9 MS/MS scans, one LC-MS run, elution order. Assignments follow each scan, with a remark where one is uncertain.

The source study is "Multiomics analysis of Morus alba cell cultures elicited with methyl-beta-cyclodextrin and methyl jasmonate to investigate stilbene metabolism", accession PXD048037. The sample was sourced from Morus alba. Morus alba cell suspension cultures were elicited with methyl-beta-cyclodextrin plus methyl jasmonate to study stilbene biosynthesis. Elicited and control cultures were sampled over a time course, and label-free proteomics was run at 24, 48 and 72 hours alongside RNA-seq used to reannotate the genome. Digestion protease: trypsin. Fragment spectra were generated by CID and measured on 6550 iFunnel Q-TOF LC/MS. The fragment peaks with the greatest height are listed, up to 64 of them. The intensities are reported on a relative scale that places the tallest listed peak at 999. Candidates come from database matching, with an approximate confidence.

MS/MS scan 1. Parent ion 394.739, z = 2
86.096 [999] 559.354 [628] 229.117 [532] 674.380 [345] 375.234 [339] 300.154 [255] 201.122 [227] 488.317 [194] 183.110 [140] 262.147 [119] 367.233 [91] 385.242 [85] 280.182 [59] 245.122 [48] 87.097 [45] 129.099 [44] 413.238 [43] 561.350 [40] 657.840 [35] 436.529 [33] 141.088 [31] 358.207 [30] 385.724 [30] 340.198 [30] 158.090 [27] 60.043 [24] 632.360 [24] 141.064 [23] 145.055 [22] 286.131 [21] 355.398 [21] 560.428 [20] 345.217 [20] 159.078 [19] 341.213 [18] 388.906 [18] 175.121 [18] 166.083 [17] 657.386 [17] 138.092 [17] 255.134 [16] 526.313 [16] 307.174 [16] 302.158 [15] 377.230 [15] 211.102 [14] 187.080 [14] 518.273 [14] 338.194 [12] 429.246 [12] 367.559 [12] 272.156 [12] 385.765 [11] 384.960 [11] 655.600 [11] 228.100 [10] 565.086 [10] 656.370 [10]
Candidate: LDALLSR selected as M+1 (0.99)
Fragment assignments: L/I immonium 86.096 | y5 559.354 | b2 229.117 | y6 674.380 | y3 375.234 | b3 300.154 | a2 201.122 | y4 488.317 | y2 262.147 | a4 385.242 | y5^2 280.182 | y2-NH3 245.122 | L/I immonium 13C 87.097 | b4 413.238 | y3-NH3 358.207 | precursor-NH3^2 385.724 | y1-NH3 158.090 | y1 175.121 | y6-H2O 656.370

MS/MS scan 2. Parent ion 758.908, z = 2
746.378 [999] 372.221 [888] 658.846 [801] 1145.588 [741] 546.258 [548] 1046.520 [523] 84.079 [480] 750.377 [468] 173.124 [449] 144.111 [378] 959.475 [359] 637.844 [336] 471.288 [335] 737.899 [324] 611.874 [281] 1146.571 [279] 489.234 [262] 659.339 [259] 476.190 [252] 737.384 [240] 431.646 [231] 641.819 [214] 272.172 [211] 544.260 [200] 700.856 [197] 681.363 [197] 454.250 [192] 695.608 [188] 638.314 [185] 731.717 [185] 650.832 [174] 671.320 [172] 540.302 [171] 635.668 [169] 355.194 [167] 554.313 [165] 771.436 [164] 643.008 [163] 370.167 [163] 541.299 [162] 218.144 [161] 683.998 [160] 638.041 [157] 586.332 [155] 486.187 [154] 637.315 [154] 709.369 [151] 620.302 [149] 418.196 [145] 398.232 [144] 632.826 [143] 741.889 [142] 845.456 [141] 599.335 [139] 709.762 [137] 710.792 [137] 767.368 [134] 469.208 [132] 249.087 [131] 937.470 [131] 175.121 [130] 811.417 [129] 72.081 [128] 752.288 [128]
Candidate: TVK(carb)VSNVSLGANER (0.90)
Fragment assignments: y7 746.378 | b3 372.221 | y12^2 658.846 | y11 1145.588 | y5 546.258 | y10 1046.520 | precursor-NH3^2 750.377 | a2 173.124 | y9 959.475 | b4 471.288 | y4 489.234 | y6 659.339 | b5-H2O 540.302 | b3-NH3 355.194 | b7 771.436 | b5-NH3 541.299 | y3 418.196 | y8 845.456 | y1 175.121 | V immonium 72.081

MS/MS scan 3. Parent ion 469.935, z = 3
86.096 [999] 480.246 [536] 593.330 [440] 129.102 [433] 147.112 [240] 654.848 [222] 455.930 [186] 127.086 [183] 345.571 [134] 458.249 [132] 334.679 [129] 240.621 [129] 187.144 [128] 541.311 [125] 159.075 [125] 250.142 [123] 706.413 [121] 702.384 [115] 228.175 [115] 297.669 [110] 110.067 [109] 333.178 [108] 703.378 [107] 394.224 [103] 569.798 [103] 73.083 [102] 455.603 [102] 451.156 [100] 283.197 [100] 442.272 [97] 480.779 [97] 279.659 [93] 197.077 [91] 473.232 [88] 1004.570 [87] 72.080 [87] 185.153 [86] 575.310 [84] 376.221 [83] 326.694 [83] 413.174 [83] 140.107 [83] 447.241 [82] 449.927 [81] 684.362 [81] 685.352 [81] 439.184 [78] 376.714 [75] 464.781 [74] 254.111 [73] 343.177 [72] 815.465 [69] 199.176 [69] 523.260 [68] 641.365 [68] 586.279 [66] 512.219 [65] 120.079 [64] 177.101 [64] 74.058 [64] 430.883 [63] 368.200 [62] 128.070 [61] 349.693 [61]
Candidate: VKDSK(carb)TLLFGEK (0.55); or (carb)-VKDSKTLLFGEK (0.20); or VK(carb)DSKTLLFGEK (0.10)
The fragments leave the site open.
Fragment assignments (first sequence): L/I immonium 86.096 | y4 480.246 | y5 593.330 | y1-H2O 129.102 | y1 147.112 | y6 706.413 | b6 702.384 | b2 228.175 | y3 333.178 | y8-H2O^2 480.779 | V immonium 72.080 | y5-H2O 575.310 | b6-H2O 684.362 | b6-NH3 685.352 | b8^2 464.781 | b6-NH3^2 343.177 | b7 815.465 | F immonium 120.079

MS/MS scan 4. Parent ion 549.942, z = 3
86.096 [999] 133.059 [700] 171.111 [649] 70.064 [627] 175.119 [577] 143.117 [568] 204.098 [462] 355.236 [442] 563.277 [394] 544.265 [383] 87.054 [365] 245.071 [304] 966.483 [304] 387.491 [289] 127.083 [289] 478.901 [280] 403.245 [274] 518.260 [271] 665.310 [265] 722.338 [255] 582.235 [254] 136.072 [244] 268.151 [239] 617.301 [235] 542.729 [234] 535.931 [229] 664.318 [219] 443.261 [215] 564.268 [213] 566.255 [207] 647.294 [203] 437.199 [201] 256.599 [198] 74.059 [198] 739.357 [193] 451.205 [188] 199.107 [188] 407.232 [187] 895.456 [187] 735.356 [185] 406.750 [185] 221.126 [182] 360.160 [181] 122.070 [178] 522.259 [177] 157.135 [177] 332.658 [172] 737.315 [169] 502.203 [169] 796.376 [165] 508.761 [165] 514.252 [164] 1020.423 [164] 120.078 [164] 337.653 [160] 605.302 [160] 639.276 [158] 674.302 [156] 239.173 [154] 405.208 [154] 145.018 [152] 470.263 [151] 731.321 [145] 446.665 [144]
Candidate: GILAIDESNATC(cam)GK(carb)R (0.85)
Fragment assignments: L/I immonium 86.096 | b2 171.111 | y1 175.119 | a2 143.117 | b4 355.236 | y4 563.277 | precursor-NH3^3 544.265 | N immonium 87.054 | b10-H2O 966.483 | y3 403.245 | y10-NH3^2 582.235 | y5 664.318 | y11^2 647.294 | T immonium 74.059 | y13^2 739.357 | b9-H2O 895.456 | y6 735.356 | y5^2 332.658 | y12-NH3^2 674.302

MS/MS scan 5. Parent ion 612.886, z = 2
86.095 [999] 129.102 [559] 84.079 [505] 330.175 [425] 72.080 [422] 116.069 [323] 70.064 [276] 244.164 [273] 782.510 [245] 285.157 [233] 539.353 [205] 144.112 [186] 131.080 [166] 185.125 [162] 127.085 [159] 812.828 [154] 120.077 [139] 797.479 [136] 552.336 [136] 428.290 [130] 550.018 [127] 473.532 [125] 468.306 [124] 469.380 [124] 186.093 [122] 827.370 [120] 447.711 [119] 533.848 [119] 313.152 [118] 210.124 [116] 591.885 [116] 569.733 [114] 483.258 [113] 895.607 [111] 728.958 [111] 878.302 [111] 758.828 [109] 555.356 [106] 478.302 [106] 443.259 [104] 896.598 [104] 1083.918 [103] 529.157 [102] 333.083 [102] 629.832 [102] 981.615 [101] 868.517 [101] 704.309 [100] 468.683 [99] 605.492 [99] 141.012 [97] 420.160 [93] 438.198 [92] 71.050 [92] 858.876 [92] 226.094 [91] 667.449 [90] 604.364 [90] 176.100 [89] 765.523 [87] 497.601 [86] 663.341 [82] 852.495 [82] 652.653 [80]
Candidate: SAK(carb)IGLALALKP (0.65); or (carb)-SAKIGLALALKP (0.20)
The fragments leave the site open.
Fragment assignments (first sequence): L/I immonium 86.095 | b3 330.175 | y1 116.069 | P immonium 70.064 | y2 244.164 | y8 782.510 | a2 131.080 | b8 797.479 | y4 428.290 | y10^2 533.848 | b3-NH3 313.152 | b5-NH3 483.258 | y9 895.607 | b11^2 555.356 | b4 443.259 | b10 981.615 | b9 868.517 | precursor-NH3^2 604.364

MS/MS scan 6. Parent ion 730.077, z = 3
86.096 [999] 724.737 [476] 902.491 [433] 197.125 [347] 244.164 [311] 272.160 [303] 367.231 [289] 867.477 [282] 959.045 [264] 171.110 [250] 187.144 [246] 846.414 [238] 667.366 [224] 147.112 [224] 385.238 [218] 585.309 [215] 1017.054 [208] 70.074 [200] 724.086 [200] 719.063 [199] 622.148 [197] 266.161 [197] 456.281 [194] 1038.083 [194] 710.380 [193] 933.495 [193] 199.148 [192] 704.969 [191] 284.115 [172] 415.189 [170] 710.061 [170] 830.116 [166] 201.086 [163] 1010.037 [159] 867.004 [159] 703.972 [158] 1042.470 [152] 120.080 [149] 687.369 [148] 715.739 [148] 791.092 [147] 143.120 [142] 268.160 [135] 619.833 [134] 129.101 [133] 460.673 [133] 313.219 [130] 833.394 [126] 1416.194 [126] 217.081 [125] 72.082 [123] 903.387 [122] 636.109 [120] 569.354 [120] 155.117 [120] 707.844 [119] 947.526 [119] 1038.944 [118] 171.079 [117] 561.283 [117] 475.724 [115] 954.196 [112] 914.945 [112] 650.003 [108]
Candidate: IGTLAEYTAAEEKVLALK(carb)PK (0.15); or IGTLAEYTAAEEK(carb)VLALKPK (0.10)
The fragments leave the site open.
Fragment assignments (first sequence): L/I immonium 86.096 | y16^2 902.491 | y2 244.164 | b3 272.160 | b4-H2O 367.231 | y17^2 959.045 | b2 171.110 | y1 147.112 | b4 385.238 | precursor-H2O^3 724.086 | b5 456.281 | y19^2 1038.083 | a2 143.120 | y1-H2O 129.101 | V immonium 72.082

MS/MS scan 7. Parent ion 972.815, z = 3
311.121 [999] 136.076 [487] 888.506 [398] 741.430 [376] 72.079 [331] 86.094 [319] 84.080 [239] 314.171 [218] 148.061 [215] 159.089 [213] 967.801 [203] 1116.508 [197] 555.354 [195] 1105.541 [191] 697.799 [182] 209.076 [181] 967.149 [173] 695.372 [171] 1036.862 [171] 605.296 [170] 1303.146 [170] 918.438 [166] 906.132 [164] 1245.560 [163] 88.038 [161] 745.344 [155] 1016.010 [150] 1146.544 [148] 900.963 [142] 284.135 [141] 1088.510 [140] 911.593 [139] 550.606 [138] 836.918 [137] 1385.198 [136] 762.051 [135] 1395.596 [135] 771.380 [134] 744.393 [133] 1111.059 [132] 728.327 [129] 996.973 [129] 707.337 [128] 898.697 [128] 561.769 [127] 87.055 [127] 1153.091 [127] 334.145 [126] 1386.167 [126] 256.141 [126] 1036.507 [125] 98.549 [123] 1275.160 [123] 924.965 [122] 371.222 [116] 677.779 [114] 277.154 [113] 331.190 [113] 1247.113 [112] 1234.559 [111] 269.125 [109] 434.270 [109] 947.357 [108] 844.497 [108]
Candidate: KEIALWFPEGTVNWQ(deam)SNAHPWIYE (0.75); or KEIALWFPEGTVN(deam)WQSNAHPWIYE (0.05)
The fragments leave the site open.
Fragment assignments (first sequence): y2 311.121 | Y immonium 136.076 | b7 888.506 | b6 741.430 | V immonium 72.079 | L/I immonium 86.094 | K-NH3 immonium 84.080 | EIA internal 314.171 | y1 148.061 | y9 1116.508 | b5 555.354 | b19^2 1105.541 | precursor-NH3^3 967.149 | y10 1245.560 | b15^2 900.963 | y18^2 1088.510 | b23^2 1385.198 | y5 707.337 | N immonium 87.055 | y23-NH3^2 1386.167 | b3 371.222 | IY internal 277.154 | b21^2 1247.113

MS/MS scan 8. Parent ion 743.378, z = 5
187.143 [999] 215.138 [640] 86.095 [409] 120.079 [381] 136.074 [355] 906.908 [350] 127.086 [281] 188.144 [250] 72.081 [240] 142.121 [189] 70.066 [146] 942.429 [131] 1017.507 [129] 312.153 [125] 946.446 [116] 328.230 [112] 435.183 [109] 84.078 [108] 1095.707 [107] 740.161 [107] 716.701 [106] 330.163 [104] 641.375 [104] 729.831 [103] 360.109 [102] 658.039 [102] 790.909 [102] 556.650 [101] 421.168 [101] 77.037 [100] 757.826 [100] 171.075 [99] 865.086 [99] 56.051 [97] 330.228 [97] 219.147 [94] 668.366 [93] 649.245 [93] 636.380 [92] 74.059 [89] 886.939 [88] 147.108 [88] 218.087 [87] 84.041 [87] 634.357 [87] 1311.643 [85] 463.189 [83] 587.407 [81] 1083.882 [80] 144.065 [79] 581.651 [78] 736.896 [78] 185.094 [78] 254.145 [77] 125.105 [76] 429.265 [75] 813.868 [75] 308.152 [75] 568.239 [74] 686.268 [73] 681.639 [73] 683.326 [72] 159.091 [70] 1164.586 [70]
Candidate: TLLTDPIFRPLVEK(carb)YAADEDAFFADYAEAHLK (0.35)
Fragment assignments: a2 187.143 | b2 215.138 | L/I immonium 86.095 | F immonium 120.079 | Y immonium 136.074 | y16^2 906.908 | V immonium 72.081 | P immonium 70.066 | y17^2 942.429 | y9 1017.507 | y8 946.446 | b17^3 658.039 | y6 668.366 | b16^3 634.357 | y11 1311.643 | b4 429.265 | y14^2 813.868 | y12-NH3^2 683.326 | y10 1164.586

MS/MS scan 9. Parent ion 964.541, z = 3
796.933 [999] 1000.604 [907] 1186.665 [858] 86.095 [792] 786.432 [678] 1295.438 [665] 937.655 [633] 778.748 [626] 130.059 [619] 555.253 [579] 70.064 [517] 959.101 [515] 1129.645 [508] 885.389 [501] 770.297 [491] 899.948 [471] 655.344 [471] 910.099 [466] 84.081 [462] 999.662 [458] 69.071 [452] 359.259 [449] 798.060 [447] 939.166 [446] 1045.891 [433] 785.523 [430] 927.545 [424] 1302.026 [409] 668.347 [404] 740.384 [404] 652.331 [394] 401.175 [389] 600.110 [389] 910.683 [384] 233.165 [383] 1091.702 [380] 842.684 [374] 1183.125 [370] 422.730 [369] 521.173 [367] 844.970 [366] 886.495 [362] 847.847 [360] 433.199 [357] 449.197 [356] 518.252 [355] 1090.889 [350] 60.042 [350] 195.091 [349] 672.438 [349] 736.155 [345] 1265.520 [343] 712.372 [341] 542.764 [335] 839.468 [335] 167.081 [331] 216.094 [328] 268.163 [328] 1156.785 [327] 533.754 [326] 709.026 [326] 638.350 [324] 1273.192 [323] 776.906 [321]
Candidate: LGHNFVGTEQILLGLIGEGTGIAAKVLK(carb) (0.35)
Fragment assignments: b15^2 796.933 | y10 1000.604 | y12 1186.665 | L/I immonium 86.095 | y11 1129.645 | b12^2 655.344 | K-NH3 immonium 84.081 | y7 785.523 | b6 668.347 | b14^2 740.384 | b16-NH3^2 844.970 | y6 672.438 | GTG internal 216.094 | b10-NH3^2 533.754